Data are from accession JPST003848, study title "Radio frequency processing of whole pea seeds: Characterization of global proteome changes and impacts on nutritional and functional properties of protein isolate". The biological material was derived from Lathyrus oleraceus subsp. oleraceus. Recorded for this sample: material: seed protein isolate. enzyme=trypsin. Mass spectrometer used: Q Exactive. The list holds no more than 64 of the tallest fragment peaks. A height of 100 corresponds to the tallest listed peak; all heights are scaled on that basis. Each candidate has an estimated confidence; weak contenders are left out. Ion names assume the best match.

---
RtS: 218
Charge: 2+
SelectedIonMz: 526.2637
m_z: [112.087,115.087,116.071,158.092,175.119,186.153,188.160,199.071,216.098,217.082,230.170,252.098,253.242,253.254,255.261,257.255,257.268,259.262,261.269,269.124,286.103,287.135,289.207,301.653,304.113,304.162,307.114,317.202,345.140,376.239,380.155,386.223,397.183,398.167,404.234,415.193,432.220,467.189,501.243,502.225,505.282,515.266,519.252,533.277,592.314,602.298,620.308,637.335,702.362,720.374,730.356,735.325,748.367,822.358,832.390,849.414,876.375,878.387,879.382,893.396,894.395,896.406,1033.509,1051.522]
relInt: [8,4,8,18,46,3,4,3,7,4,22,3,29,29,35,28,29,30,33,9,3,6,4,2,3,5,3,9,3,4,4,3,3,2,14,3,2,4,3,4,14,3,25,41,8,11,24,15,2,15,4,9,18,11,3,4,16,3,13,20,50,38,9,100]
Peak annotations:
175.119,y1
304.162,y2
432.220,y3
519.252,y4
735.325,y6
317.202,b1
404.234,b2
533.277,b3
620.308,b4
748.367,b5
158.092,y1-NH3
287.135,y2-NH3
415.193,y3-NH3
501.243,y4-H2O
502.225,y4-NH3
386.223,b2-H2O
515.266,b3-H2O
602.298,b4-H2O
730.356,b5-H2O
289.207,a1
376.239,a2
505.282,a3
592.314,a4
720.374,a5
1051.522,prec
286.103,int. SES-H2O
304.113,int. SES
345.140,int. ESQ
112.087,imm R-NH3
230.170,whole tag
Plausible peptides:
- (tmt)-SSESQER	near certain
Molecular formula: C38[13C]4H71N12[15N]O18
Monoisotopic mass: 1050.5145 Da
Precursor mass error: -1.5 ppm
Precursor neutral mass: 1050.513 Da